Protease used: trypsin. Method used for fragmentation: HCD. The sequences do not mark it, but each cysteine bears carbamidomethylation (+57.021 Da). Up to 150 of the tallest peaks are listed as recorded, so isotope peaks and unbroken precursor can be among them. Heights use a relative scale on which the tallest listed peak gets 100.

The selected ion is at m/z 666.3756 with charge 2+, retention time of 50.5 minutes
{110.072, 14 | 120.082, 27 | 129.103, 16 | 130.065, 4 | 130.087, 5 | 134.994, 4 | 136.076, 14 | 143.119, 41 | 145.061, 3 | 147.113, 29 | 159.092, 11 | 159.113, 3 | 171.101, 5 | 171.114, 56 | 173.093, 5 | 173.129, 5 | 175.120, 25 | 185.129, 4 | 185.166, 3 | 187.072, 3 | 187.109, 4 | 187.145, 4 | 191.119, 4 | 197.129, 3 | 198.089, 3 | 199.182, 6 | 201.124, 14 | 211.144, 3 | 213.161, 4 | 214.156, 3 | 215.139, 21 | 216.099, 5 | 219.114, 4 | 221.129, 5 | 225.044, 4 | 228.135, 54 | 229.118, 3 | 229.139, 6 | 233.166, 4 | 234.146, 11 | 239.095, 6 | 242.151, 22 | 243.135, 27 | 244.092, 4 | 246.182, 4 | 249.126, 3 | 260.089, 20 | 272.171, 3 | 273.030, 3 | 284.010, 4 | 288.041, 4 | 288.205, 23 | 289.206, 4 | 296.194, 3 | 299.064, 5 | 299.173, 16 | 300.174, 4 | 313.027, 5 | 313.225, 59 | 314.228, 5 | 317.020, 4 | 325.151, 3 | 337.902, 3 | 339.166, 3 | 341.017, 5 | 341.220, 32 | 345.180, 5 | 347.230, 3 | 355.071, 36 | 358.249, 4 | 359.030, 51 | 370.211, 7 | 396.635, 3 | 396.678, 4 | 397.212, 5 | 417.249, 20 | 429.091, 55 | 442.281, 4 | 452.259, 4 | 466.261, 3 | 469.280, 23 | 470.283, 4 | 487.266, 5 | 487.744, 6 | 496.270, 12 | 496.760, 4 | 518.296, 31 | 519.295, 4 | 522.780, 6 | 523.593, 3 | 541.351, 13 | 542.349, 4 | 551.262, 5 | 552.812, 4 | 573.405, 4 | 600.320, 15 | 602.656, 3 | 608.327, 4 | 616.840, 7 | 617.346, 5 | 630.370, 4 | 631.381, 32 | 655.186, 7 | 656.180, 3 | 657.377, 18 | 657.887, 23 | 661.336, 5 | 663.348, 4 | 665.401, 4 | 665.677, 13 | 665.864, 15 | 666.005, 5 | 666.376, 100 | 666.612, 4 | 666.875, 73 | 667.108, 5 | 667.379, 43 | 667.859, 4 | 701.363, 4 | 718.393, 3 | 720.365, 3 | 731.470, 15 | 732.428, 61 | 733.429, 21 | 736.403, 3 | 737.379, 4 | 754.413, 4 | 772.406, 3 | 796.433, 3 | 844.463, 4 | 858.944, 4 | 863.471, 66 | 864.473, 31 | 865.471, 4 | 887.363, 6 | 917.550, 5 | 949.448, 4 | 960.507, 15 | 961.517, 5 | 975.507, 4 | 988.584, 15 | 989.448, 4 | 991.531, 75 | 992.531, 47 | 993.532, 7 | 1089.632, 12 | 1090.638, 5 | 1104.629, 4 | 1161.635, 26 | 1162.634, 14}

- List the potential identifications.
  1. VAGLQMTLTELR - very strong

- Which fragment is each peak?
    143.119 a2
  171.114 b2
  175.120 y1
  187.145 internal-TL-CO
  197.129 internal-TL-H2O
  214.156 internal-LQ-CO
  215.139 internal-TL
  228.135 b3
  229.139 b3 M+1
  242.151 internal-LQ
  243.135 internal-EL
  288.205 y2
  289.206 y2 M+1
  299.173 internal-GLQ
  300.174 internal-GLQ M+1
  313.225 a4
  314.228 a4 M+1
  341.220 b4
  370.211 internal-AGLQ
  417.249 y3
  469.280 b5
  470.283 b5 M+1
  487.266 y8-H2O++
  496.270 y8++
  518.296 y4
  519.295 y4 M+1
  552.812 y9++
  600.320 b6
  608.327 y11-NH3++
  616.840 y11++
  617.346 y11++ M+1
  631.381 y5
  666.376 parent++
  666.875 parent++ M+1
  667.379 parent++ M+2
  701.363 b7
  732.428 y6
  733.429 y6 M+1
  863.471 y7
  864.473 y7 M+1
  865.471 y7 M+2
  991.531 y8
  992.531 y8 M+1
  993.532 y8 M+2
  1161.635 y10
  1162.634 y10 M+1

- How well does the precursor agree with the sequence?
  theoretical_mz=666.3712; error=+6.6 ppm.

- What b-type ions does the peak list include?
  b2, b3, b4, b5, b6 and b7.